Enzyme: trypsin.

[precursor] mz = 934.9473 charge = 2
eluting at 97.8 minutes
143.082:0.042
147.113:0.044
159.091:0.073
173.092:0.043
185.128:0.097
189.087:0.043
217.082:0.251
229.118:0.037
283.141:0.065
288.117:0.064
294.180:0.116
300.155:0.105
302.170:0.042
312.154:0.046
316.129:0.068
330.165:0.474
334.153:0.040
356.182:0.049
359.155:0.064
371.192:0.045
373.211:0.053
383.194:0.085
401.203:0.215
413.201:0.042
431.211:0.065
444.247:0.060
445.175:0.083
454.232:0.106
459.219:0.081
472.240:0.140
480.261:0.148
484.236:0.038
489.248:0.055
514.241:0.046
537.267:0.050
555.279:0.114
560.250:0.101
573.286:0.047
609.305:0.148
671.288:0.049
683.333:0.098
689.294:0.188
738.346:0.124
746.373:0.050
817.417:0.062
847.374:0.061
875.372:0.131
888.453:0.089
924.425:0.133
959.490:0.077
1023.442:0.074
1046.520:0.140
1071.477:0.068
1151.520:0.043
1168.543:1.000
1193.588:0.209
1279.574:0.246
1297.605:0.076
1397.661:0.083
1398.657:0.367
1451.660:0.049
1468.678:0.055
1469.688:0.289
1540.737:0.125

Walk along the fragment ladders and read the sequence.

Neutral mass 1867.880 Da (precursor m/z 934.9473, 2+).

y series | from C-terminus | start H2O + H+ (19.018):
y1 147.113: +128.095 = K
y2 294.180: +147.067 = F
y3 480.261: +186.081 = W
y4 609.305: +129.044 = E
y5 738.346: +129.041 = E
y6 924.425: +186.079 = W
y8 1168.543: +244.118 = a mass that would fit F + P, or L/I + M
y10 1397.661: +229.118 = a mass that would fit Q + T
y11 1468.678: +71.017 = A
Whole peptide (MH+) minus the last y ion: 400.21 = a gap, not read here

For the b series, read from the N-terminus and start from a proton (1.007):
b2 217.082: +216.075 = a mass that would fit D + T, or E + S
b3 330.165: +113.083 = L/I
b4 401.203: +71.038 = A
b5 472.240: +71.037 = A
b6 573.286: +101.046 = T

b 573.286 plus y 1168.543 differs from the neutral mass plus two protons by 128.07 = Q

These singly charged ions give only part of the sequence: [216.075 Da]LAATQ[244.118 Da]WEEWFK. Mass does not tell L from I, so L stands for either.

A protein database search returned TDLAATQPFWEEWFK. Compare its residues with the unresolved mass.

216.075 Da is TD, whose residues add up to 216.075.
244.118 Da is PF, whose residues add up to 244.121.
The whole peptide comes to 1867.878 Da, against 1867.880 measured.

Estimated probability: 99%
Fragment ions:
* 147.11 = y(1)
* 294.18 = y(2)
* 480.26 = y(3)
* 609.31 = y(4)
* 738.35 = y(5)
* 924.43 = y(6)
* 1168.54 = y(8)
* 1397.66 = y(10)
* 1468.68 = y(11)
* 217.08 = b(2)
* 330.17 = b(3)
* 401.20 = b(4)
* 472.24 = b(5)
* 573.29 = b(6)
* 1151.52 = y(8)-NH3
* 1279.57 = y(9)-NH3
* 1451.66 = y(11)-NH3
* 312.15 = b(3)-H2O
* 383.19 = b(4)-H2O
* 454.23 = b(5)-H2O
* 555.28 = b(6)-H2O
* 683.33 = b(7)-H2O
* 189.09 = a(2)
* 302.17 = a(3)
* 373.21 = a(4)
* 444.25 = a(5)
* 143.08 = int(AA)
* 173.09 = int(AT)
* 185.13 = int(LA)
* 229.12 = int(DL)
* 300.16 = int(DLA)
* 334.15 = int(FW)
* 371.19 = int(DLAA)
* 431.21 = int(PFW)
* 445.18 = int(WEE)
* 560.25 = int(PFWE)
* 689.29 = int(PFWEE)
* 875.37 = int(PFWEEW)
* 159.09 = imm W
Probable second peptide in the scan: EWFDVFSAAAAAAATEGR (2+), giving b(2) 316.13, y(8) 746.37, y(9) 817.42, y(10) 888.45, y(11) 959.49, y(12) 1046.52, y(13) 1193.59